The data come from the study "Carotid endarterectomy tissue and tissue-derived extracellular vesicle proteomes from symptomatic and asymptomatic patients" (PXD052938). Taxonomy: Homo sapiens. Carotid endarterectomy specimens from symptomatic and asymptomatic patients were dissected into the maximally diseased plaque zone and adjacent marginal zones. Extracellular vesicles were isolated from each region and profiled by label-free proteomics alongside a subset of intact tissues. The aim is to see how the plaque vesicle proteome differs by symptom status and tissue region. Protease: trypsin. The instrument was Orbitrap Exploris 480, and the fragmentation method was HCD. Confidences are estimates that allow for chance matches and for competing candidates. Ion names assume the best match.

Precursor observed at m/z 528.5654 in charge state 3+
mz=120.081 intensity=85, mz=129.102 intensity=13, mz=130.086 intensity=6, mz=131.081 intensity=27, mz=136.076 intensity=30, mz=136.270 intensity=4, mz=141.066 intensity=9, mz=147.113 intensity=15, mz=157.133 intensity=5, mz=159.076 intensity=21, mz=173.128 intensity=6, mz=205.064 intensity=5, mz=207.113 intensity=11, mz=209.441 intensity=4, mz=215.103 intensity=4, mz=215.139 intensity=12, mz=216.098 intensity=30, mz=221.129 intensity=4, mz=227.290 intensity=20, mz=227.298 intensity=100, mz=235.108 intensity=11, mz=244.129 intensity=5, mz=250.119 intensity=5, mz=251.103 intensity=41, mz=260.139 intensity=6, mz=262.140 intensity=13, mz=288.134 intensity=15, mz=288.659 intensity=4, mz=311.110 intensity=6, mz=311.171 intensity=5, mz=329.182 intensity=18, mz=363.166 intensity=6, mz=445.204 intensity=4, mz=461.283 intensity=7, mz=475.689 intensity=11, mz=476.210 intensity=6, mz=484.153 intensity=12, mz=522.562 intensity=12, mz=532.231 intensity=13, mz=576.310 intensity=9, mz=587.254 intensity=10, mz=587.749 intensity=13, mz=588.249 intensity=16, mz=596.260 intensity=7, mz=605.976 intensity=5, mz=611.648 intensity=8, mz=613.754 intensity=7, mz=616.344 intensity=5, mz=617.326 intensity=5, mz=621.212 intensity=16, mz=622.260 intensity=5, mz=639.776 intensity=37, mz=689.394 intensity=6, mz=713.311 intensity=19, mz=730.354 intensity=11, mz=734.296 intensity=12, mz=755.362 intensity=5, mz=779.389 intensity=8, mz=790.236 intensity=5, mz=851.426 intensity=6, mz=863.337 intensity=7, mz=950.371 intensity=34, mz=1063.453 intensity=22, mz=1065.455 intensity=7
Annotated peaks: imm F = 120.081 | y10²⁺ = 639.776 | y7 = 950.371 | int. SQ = 216.098 | a2 = 131.081 | y8 = 1063.453 | b2 = 159.076 | y11²⁺ = 713.311 | int. SQL = 329.182 | y9-NH3²⁺ isotope = 588.249 | y4 = 621.212 | b3-H2O = 288.134 | y1 = 147.113 | y1-H2O = 129.102 | y9-NH3²⁺ = 587.749 | y2 = 262.140 | y8²⁺ = 532.231 | y3 = 484.153 | y5 = 734.296 | precursor-H2O³⁺ = 522.562 | y7²⁺ = 475.689 | int. FS = 235.108 | int. FS-CO = 207.113 | y9-H2O²⁺ = 587.254 | b2-H2O = 141.066 | y9²⁺ = 596.260 | y6 = 863.337 | y1-NH3 = 130.086 | y4²⁺ = 311.110 | int. FSQ = 363.166 | int. SQL-H2O = 311.171 | y2-H2O = 244.129
Best candidate: GTFSQLSELHC[Cysteinyl]DK, probability 90%
Theoretical neutral mass: 1582.6756 Da | Precursor mass error: -0.8 ppm